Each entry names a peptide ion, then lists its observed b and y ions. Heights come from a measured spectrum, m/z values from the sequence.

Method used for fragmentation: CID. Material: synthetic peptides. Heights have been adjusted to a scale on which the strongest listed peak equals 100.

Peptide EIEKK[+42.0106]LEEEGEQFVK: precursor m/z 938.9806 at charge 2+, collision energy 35
372.177 4 b3
393.250 13 y3
418.711 1 y7(2+)
500.271 15 b4
521.308 26 y4
547.754 4 y9(2+)
585.798 3 b9(2+)
604.296 4 y10(2+)
614.309 4 b10(2+)
650.351 12 y5
670.377 31 b5
678.830 8 b11(2+)
689.348 7 y11(2+)
707.372 57 y6
742.859 8 b12(2+)
753.396 30 y12(2+)
783.461 24 b6
816.394 22 b13(2+)
817.917 40 y13(2+)
836.415 42 y7
865.928 13 b14(2+)
874.459 59 y14(2+)
912.504 58 b7
965.457 67 y8
1041.546 18 b8
1094.500 93 y9
1170.589 16 b9
1207.584 100 y10
1227.610 10 b10
1356.653 26 b11
1377.690 79 y11
1484.712 5 b12
1505.785 8 y12
1631.780 7 b13
1634.827 9 y13
1730.848 12 b14
1747.911 2 y14

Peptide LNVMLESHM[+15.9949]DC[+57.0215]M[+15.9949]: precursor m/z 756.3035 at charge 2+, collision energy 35
228.134 18 b2
326.084 24 y2
327.203 29 b3
406.622 6 y6(2+)
441.111 9 y3
458.243 26 b4
471.144 1 y7(2+)
527.686 7 y8(2+)
536.252 5 b9(2+)
571.327 19 b5
588.146 21 y4
593.206 25 y9(2+)
642.740 51 y10(2+)
673.781 34 b11(2+)
700.370 69 b6
725.205 61 y5
787.402 12 b7
812.237 71 y6
924.461 19 b8
941.280 100 y7
1054.364 57 y8
1071.496 15 b9
1185.404 54 y9
1186.523 70 b10
1284.473 15 y10
1346.554 39 b11

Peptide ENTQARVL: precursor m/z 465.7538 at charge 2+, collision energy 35
132.102 2 y1
229.658 6 y4(2+)
231.170 32 y2
244.093 10 b2
293.687 3 y5(2+)
344.211 25 y6(2+)
345.140 6 b3
350.672 3 b6(2+)
387.271 80 y3
400.206 42 b7(2+)
401.233 13 y7(2+)
458.309 100 y4
473.199 1 b4
544.236 6 b5
586.367 24 y5
687.415 24 y6
700.337 14 b6
799.406 11 b7
801.458 3 y7

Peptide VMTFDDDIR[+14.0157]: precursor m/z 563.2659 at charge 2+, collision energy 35
189.135 5 y1
231.116 19 b2
302.219 21 y2
332.164 10 b3
417.246 3 y3
448.211 20 y7(2+)
479.232 2 b4
513.732 10 y8(2+)
532.273 16 y4
594.259 5 b5
647.299 17 y5
709.286 2 b6
794.368 27 y6
824.313 14 b7
895.416 100 y7
937.397 3 b8
1026.456 2 y8

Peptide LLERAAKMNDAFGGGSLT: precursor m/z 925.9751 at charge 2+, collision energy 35
356.218 1 b3
434.225 2 y5
491.246 14 y6
512.319 20 b4
514.289 2 b9(2+)
571.803 13 b10(2+)
583.356 15 b5
599.282 2 y12(2+)
607.322 3 b11(2+)
634.801 3 y13(2+)
638.314 17 y7
654.393 74 b6
670.319 6 y14(2+)
680.856 5 b12(2+)
709.352 27 y8
737.877 11 b14(2+)
748.370 28 y15(2+)
766.388 14 b15(2+)
782.488 71 b7
809.904 21 b16(2+)
812.891 20 y16(2+)
824.378 6 y9
866.446 100 b17(2+)
869.433 7 y17(2+)
913.529 14 b8
938.421 3 y10
1027.572 25 b9
1069.462 11 y11
1142.599 86 b10
1197.557 25 y12
1213.636 41 b11
1268.594 6 y13
1339.631 6 y14
1360.704 48 b12
1417.726 7 b13
1474.747 2 b14
1495.732 1 y15
1531.769 2 b15
1618.801 1 b16

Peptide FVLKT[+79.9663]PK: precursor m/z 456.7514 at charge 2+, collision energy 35
147.113 9 y1
244.166 35 y2
247.144 28 b2
277.141 2 y4(2+)
333.683 8 y5(2+)
335.172 3 b5(2+)
360.228 5 b3
383.699 9 b6(2+)
425.180 13 y3
488.323 8 b4
553.275 22 y4
666.359 100 y5
669.337 18 b5
765.427 5 y6
766.390 6 b6

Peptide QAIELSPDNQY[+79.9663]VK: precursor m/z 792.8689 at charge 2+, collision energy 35
246.181 1 y2
313.187 6 b3
442.230 9 b4
472.200 5 y7(2+)
489.211 6 y3
515.716 3 y8(2+)
555.314 13 b5
572.258 4 y9(2+)
617.269 4 y4
636.779 10 y10(2+)
642.346 17 b6
693.321 11 y11(2+)
728.840 16 y12(2+)
731.312 10 y5
739.398 7 b7
846.339 7 y6
854.425 4 b8
943.392 100 y7
1030.424 85 y8
1096.527 4 b10
1143.508 20 y9
1272.551 13 y10
1339.557 2 b11
1385.635 5 y11
1438.625 6 b12

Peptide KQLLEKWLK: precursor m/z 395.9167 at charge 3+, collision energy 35
130.602 2 y2(2+)
147.113 20 y1
242.168 15 b4(2+)
257.161 7 b2
260.197 11 y2
287.689 96 y4(2+)
306.689 2 b5(2+)
352.211 21 y5(2+)
370.245 27 b3
370.737 23 b6(2+)
408.753 13 y6(2+)
446.276 4 y3
463.777 9 b7(2+)
465.295 42 y7(2+)
483.329 21 b4
520.319 100 b8(2+)
529.324 62 y8(2+)
574.371 47 y4
612.372 25 b5
703.414 9 y5
816.498 4 y6